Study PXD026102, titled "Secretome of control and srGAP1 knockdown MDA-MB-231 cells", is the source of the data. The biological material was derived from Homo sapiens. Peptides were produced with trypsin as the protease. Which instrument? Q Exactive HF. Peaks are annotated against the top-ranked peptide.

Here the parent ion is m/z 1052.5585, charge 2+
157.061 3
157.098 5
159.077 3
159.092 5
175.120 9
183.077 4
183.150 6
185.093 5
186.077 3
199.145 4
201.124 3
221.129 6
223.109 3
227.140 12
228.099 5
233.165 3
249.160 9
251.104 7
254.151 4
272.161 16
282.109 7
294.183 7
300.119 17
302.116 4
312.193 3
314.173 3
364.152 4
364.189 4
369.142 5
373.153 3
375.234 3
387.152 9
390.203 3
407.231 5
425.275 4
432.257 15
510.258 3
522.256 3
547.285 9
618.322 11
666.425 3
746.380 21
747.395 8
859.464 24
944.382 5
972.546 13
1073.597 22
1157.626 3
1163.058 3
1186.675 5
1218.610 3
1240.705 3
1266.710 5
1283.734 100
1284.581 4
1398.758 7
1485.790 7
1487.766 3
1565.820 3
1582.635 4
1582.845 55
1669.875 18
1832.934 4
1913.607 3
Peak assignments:
mz,ion
175.120,y1 +R
375.234,y3 +TV
547.285,y4 +D(cam)
618.322,y5 +A
746.380,y6 +Q
859.464,y7 +L
972.546,y8 +L
1073.597,y9 +T
1186.675,y10 +L
1283.734,y11 +P
1398.758,y12 +D
1485.790,y13 +S
1582.845,y14 +P
1669.875,y15 +S
1832.934,y16 +Y
159.077,b2 +SA
272.161,b3 +L
522.256,b5 +YS
1266.710,y11-NH3
1565.820,y14-NH3
254.151,b3-H2O
157.098,internal-SP-CO
185.093,internal-SP
201.124,internal-TV
223.109,internal-YS-CO
251.104,internal-YS
282.109,internal-PSD-H2O
294.183,internal-PLT-H2O
300.119,internal-PSD
312.193,internal-PLT
364.189,internal-LYS
387.152,internal-SPSD
425.275,internal-PLTL
510.258,internal-PSDPL
Top candidate: SALYSPSDPLTLLQAD(cam)TVR, 60%
Neutral mass: 2103.102 Da